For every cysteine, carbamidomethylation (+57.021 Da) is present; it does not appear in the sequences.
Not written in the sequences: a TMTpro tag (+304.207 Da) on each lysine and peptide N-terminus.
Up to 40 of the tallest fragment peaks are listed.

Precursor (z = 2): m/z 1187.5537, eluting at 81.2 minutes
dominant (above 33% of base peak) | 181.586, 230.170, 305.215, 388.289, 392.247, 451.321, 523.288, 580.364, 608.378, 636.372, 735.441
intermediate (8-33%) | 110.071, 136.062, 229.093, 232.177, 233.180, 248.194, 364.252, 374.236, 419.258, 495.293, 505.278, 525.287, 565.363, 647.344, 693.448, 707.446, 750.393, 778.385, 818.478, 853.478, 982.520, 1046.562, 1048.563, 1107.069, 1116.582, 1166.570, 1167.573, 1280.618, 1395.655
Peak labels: internal NN = 229.093; tag ion = 305.215; a1 = 364.252; b1 = 392.247; y1 = 451.321; a2 = 495.293; b2-H2O = 505.278; b2 = 523.288; y2 = 580.364; a3 = 608.378; b3 = 636.372; y3 = 693.448; a4 = 707.446; b4 = 735.441; b5-CH4SO = 818.478; y4 = 853.478; y5 = 982.520; b7-CH4SO = 1046.562; y7-H3PO4 = 1166.570; y7-H3PO4 iso1 = 1167.573; y8-H3PO4 = 1280.618
Best match: SMIVM(ox)NNS(ph)DECIEK
Assignment confidence: very high
Molecular formula: C82[13C]14H163N20[15N]4O36PS3 | Calculated monoisotopic mass: 2373.0913 Da | Precursor error: +0.7 ppm | Backbone bonds with an ion: 9 of 13 | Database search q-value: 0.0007 | Order not shown by the fragments: M5-D9

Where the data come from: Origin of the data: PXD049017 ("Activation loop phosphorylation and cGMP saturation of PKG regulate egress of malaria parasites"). The sample was prepared from Plasmodium falciparum 3D7. Experimental condition: strain: 3D7; material: schizonts; treatment: compound 2 for 2 h then washout for 15 min; extract: phosphopeptides (SMOAC TiO2 and Fe-NTA), high pH reversed-phase fraction; tmt mix: PKG-GFP control, pkg T695A and pkg T695E lines (rapamycin treated), 3 biological x 2 technical replicates; fraction: 4. Protein digestion was performed with trypsin. Data were collected with HCD fragmentation on Orbitrap Eclipse.